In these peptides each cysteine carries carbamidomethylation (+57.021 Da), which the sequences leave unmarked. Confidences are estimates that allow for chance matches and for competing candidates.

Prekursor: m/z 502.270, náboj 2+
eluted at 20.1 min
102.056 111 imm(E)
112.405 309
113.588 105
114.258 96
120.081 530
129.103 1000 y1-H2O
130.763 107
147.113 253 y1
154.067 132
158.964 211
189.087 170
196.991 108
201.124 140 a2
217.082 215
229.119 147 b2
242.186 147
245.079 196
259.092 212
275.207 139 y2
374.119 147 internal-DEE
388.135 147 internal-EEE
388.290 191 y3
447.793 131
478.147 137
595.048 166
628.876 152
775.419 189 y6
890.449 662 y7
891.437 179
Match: IDEEELKK, 0.99
Chemical formula: C43H74N10O17
Theoretical neutral mass: 1002.5233 Da
Bond coverage: 5 of 7
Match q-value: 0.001
Measured neutral mass: 1002.525 Da
Order not fixed by the main ion series: none

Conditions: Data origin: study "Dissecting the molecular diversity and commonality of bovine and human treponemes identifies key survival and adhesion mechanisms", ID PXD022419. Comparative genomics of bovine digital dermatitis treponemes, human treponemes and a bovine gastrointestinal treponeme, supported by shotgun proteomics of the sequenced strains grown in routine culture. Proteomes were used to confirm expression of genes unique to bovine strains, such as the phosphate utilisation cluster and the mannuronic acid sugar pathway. Experimental condition: organism: Treponema pedis; material: cell pellet. The peptides result from digestion with trypsin. Instrument | Q Exactive.